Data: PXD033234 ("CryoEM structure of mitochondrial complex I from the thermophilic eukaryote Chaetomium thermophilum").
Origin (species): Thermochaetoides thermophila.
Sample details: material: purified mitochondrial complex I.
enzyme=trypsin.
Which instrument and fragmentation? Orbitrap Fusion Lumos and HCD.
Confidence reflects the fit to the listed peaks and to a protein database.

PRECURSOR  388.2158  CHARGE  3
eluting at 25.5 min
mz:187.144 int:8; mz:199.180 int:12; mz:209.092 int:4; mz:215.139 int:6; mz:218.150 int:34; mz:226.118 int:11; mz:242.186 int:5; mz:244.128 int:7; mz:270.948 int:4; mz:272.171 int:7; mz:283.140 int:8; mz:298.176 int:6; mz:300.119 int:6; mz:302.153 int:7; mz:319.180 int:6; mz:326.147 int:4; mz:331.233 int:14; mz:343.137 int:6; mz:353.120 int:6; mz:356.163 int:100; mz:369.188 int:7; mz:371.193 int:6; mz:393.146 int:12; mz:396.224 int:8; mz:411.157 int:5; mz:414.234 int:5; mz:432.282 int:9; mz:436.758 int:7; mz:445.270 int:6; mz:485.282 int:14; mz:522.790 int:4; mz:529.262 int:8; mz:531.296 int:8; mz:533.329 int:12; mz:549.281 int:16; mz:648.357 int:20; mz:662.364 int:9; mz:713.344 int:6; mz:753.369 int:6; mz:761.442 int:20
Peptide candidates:
1. TGDKLDTTLAK, 99%
Modifications: none
Share of listed intensity explained: 31%
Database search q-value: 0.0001
From protein: DUF155 domain-containing protein (CTHT_0016290, G0S280)
Protein positions: 244-254
Order not fixed by the main ion series: G2-D3, A10-K11
Peak identities: 218.15: y2 | 331.23: y3 | 414.23: internal GDKL | 432.28: y4 | 436.76: y8-NH3++ | 445.27: y8++ | 531.30: y10++ | 533.33: y5 | 648.36: y6 | 713.34: b7-H2O | 761.44: y7